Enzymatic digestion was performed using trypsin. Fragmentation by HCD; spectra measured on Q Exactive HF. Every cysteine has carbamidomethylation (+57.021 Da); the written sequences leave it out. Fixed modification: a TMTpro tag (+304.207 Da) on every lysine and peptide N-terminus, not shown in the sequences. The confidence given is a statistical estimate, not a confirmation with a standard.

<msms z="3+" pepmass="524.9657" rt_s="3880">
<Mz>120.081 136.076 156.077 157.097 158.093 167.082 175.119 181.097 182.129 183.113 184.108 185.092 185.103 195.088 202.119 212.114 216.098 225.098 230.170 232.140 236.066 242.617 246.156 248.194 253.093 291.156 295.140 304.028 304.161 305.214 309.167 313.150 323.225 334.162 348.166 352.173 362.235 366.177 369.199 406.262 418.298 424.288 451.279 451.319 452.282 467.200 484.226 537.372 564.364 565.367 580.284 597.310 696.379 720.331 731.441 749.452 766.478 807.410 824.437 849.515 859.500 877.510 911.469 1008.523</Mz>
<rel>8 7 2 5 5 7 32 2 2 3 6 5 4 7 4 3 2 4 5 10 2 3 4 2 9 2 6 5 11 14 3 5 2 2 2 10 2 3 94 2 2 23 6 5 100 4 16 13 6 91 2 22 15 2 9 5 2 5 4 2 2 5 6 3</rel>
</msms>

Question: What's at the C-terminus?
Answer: Arginine (R)

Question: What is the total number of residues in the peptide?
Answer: It has 11 residues.

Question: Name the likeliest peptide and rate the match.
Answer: FLPSQVIDHGR - confident, 99%

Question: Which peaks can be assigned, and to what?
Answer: 120.08 = imm F, 157.10 = int PS-CO, 158.09 = y1-NH3, 167.08 = int PS-H2O, 175.12 = y1, 185.09 = int PS, 185.10 = y3^2+, 195.09 = int HG, 216.10 = int SQ, 225.10 = int DH-CO, 232.14 = y2, 242.62 = y4^2+, 253.09 = int DH, 295.14 = int PSQ-H2O, 305.21 = whole tag, 313.15 = int PSQ, 352.17 = y3-NH3, 366.18 = int IDH, 369.20 = y3, 424.29 = a1, 452.28 = b1, 467.20 = y4-NH3, 484.23 = y4, 537.37 = a2, 565.37 = b2, 580.28 = y5-NH3, 597.31 = y5, 696.38 = y6, 731.44 = b4-H2O, 749.45 = b4, 807.41 = y7-NH3, 824.44 = y7, 849.52 = a5, 859.50 = b5-H2O, 877.51 = b5, 911.47 = y8, 1008.52 = y9

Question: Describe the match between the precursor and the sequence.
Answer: m/z calculated: 524.9654. Resulting error: +0.5 ppm.

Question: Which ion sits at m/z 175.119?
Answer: The peak at m/z 175.119 comes from y1, that is, the last residue (R), charge 1+.

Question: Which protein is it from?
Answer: Choline dehydrogenase, mitochondrial (Chdh, Q6UPE0), residues 407 to 417 (other genes whose proteins hold it: 1).